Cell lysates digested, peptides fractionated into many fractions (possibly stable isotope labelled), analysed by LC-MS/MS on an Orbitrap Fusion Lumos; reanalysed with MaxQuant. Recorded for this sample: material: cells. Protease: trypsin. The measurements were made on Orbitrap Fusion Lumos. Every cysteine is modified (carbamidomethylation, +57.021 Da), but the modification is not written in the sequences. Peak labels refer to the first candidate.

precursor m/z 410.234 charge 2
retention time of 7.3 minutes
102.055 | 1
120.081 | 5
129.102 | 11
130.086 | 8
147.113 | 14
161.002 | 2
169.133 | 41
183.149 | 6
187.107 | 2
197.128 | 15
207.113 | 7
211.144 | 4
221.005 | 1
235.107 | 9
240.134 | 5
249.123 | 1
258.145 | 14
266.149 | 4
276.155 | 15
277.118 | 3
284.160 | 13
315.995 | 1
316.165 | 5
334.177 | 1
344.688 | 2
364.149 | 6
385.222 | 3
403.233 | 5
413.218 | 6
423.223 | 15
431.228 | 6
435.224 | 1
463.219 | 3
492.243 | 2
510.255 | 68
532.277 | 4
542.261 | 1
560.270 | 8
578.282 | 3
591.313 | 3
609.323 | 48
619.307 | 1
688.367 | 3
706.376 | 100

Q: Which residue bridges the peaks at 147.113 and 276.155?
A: The difference is 129.042, which corresponds to glutamate (E), residue mass 129.043.

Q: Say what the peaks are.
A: {"147.11": "y1 +K", "276.16": "y2 +E", "423.22": "y3 +F", "510.26": "y4 +S", "609.32": "y5 +V", "706.38": "y6 +P", "211.14": "b2 +IP", "129.10": "y1-H2O", "130.09": "y1-NH3", "258.15": "y2-H2O", "492.24": "y4-H2O", "591.31": "y5-H2O", "688.37": "y6-H2O", "344.69": "y6-H2O^2+", "183.15": "a2", "169.13": "internal PV-CO", "187.11": "internal VS", "197.13": "internal PV", "207.11": "internal SF-CO", "235.11": "internal SF", "249.12": "internal FE-CO", "266.15": "internal PVS-H2O", "277.12": "internal FE", "284.16": "internal PVS", "316.17": "internal VSF-H2O", "334.18": "internal VSF", "364.15": "internal SFE", "431.23": "internal PVSF", "463.22": "internal VSFE", "560.27": "internal PVSFE", "102.06": "immonium E", "120.08": "immonium F"}

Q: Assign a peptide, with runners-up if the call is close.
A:
* IPVSFEK, probability 99%

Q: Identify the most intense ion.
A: What appears at m/z 706.376 is y6, namely the last 6 residues (PVSFEK), charge 1+.

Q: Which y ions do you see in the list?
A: y1, y2, y3, y4, y5 and y6.

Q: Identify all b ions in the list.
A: b2.

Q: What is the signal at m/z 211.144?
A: That's b2 at m/z 211.144, in other words the first 2 residues (IP), charge 1+.